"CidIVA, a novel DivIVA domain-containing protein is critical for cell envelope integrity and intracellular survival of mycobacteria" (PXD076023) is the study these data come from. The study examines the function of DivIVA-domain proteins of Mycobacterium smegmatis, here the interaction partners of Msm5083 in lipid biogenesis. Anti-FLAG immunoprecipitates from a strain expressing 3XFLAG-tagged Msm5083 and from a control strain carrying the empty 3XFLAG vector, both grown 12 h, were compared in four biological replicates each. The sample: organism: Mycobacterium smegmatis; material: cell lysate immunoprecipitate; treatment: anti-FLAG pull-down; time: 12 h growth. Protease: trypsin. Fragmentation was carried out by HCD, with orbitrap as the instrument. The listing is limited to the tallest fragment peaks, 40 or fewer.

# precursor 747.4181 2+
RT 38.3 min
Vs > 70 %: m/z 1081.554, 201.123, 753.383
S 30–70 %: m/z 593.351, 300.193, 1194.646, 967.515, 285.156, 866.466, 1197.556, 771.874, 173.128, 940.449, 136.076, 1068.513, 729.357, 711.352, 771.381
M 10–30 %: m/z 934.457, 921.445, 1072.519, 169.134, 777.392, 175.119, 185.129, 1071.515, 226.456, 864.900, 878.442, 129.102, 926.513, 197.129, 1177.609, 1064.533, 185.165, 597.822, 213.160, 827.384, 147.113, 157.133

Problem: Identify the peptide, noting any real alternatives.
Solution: SLVLNTLC(+57.02)PHLAR - 99%

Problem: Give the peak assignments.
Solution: 1081.554 (y9) | 201.123 (b2) | 753.383 (y6) | 593.351 (y5) | 300.193 (b3) | 1194.646 (y10) | 967.515 (y8) | 866.466 (y7) | 173.128 (a2) | 175.119 (y1) | 185.129 (int LA) | 1177.609 (y10-NH3) | 1064.533 (y9-NH3) | 185.165 (int LV-CO) | 597.822 (y10 2+) | 213.160 (int LV) | 157.133 (int LA-CO)

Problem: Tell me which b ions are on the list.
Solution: b2 and b3.

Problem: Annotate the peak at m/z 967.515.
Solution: For m/z 967.515, the assignment is y8: the last 8 residues (TLCPHLAR), charge 1+.